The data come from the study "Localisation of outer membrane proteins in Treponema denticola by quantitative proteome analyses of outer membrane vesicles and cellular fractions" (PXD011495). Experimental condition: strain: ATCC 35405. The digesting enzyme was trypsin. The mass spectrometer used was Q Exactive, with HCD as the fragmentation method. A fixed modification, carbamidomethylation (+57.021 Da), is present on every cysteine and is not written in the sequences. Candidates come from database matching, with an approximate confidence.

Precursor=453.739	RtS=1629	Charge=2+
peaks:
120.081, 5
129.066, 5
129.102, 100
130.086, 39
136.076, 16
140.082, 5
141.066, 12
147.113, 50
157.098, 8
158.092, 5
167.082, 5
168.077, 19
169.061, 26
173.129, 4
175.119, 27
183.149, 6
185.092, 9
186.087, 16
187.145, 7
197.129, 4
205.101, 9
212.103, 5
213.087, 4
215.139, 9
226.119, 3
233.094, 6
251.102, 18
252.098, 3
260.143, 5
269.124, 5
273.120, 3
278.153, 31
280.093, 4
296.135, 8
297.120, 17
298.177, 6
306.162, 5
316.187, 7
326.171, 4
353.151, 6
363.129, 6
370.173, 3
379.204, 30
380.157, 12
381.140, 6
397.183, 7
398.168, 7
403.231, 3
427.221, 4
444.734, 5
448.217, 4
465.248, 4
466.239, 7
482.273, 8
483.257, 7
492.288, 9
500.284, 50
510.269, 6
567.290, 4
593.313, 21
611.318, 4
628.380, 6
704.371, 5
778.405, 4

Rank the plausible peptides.
QGQTLTMK, 99%

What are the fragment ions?
y1 147.113, y2 278.153, y3 379.204, y4 492.288, y7 778.405, b2 186.087, y1-H2O 129.102, y1-NH3 130.086, y2-H2O 260.143, y6-NH3 704.371, b2-H2O 168.077, b2-NH3 169.061, b3-H2O 296.135, b3-NH3 297.120, b4-H2O 397.183, b4-NH3 398.168, b5-H2O 510.269, b6-H2O 611.318, a2 158.092, precursor-H2O^2+ 444.734, internal TLT-H2O 298.177, internal TLT 316.187